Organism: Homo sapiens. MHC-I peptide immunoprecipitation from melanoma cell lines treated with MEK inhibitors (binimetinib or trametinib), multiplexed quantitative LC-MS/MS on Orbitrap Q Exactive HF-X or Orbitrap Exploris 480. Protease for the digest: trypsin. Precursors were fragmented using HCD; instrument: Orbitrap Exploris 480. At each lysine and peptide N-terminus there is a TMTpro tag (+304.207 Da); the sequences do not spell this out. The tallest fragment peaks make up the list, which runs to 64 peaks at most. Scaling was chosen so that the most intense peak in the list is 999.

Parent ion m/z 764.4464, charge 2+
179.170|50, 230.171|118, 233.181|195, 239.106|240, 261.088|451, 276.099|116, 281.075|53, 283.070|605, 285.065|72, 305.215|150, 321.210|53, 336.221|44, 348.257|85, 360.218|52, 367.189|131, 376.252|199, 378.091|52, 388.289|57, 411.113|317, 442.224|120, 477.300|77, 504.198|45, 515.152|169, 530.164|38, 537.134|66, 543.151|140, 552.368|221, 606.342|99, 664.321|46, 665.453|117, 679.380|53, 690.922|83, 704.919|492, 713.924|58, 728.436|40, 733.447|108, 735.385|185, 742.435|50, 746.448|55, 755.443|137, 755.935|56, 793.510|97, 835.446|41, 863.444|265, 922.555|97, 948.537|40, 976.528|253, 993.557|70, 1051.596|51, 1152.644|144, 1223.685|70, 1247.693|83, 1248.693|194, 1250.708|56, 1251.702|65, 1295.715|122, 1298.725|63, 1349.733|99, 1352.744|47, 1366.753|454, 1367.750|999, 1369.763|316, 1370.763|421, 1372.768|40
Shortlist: {"ATEEQLKT": "very high"}
Modified residues: only the fixed ones | Calculated monoisotopic mass: 1526.8801 Da | Error: -1.2 ppm | Explained intensity: 29% | Protein: Albumin (ALB, P02769) | Taxon: Bos taurus | Measured neutral mass: 1526.878 Da | Specificity: one end was not made by the enzyme | Residues the ladder does not order: none
Peak identities:
| m/z | ion |
|---|---|
| 704.919 | b7 2+ |
| 863.444 | b5 |
| 976.528 | b6 |
| 552.368 | y2 |
| 376.252 | b1 |
| 735.385 | b4 |
| 305.215 | cleaved tag |
| 1152.644 | y7 |
| 755.443 | precursor-H2O 2+ |
| 665.453 | y3 |
| 606.342 | b3 |
| 793.510 | y4 |
| 922.555 | y5 |
| 348.257 | a1 |
| 477.300 | b2 |
| 755.935 | precursor-NH3 2+ |
| 1051.596 | y6 |
| 835.446 | a5 |
| 948.537 | a6 |